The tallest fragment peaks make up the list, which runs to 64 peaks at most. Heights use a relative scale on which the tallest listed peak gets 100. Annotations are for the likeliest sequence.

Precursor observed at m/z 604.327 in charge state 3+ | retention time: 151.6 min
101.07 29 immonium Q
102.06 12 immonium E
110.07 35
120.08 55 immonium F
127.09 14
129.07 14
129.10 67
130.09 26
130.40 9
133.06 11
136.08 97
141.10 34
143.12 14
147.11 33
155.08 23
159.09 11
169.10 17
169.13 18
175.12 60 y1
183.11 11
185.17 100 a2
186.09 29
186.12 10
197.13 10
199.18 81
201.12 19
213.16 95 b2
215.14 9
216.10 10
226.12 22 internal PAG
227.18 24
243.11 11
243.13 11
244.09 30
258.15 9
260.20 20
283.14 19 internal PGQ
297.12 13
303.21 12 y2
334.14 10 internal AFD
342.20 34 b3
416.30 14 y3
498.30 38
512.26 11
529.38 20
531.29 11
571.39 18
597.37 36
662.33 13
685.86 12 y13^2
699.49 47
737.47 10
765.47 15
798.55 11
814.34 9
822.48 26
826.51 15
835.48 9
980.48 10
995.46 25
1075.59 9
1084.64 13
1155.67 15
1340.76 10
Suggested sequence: VLEVPAGPGQNAFDIKR
Assignment confidence: very likely
Mods: none
Cleavages seen: 6 of 16
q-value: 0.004
From protein: Bifunctional purine biosynthesis protein PurH (purH, A0ABR4RB19)
Location: 365-381

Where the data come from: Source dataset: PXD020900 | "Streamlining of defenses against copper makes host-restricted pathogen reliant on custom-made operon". Species of origin: Bordetella bronchiseptica. Conditions of this sample: material: cells; medium: Stainer-Scholte medium. The proteins were cleaved with trypsin. Instrument: Q Exactive.